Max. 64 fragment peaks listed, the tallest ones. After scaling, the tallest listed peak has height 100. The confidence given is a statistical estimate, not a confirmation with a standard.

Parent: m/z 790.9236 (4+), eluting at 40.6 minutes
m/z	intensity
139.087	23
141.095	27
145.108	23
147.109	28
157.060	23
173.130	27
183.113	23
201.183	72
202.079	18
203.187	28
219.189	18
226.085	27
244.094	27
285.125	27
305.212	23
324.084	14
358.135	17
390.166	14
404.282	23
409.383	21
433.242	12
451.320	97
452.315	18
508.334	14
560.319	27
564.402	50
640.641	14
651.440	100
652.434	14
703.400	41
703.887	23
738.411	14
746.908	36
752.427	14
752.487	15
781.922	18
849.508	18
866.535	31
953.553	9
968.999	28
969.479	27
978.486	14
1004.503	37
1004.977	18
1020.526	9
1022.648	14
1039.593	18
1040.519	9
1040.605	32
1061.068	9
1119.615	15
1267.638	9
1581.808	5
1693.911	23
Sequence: (+304.21)-VLFRPSDTANSSNQDALSSNTSLK(+304.21) (confidence 99%)
Mods: an iTRAQ 8-plex tag on the N-terminus and an iTRAQ 8-plex tag on K24
Elemental formula: C120[13C]14H222N38[15N]2O47
Error: +1.0 ppm
Intensity explained: 51%
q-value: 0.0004
Protein: ER membrane protein complex subunit 5 (MMGT1, Q8N4V1)
Position in protein: 99-122
Precursor neutral mass: 3159.665 Da
Fragment assignments:
y1 451.320
y2 564.402
y3 651.440
y4 752.487
y5 866.535
y6 953.553
y7 1040.605
y12 1581.808
b1 404.282
b7^2 560.319
b10^2 703.400
b11^2 746.908
b13 1693.911
b15^2 968.999
b16^2 1004.503
b17^2 1061.068
y5-NH3 849.508
b12-NH3^2 781.922
QD internal 244.094
NQD internal 358.135
SSNT internal 390.166
cleaved tag 305.212

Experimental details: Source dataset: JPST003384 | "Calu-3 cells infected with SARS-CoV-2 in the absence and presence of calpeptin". Biological source: Homo sapiens. Sample conditions: strain: Calu-3; material: cells. The proteins had been digested by trypsin. MS/MS acquired on TripleTOF 5600.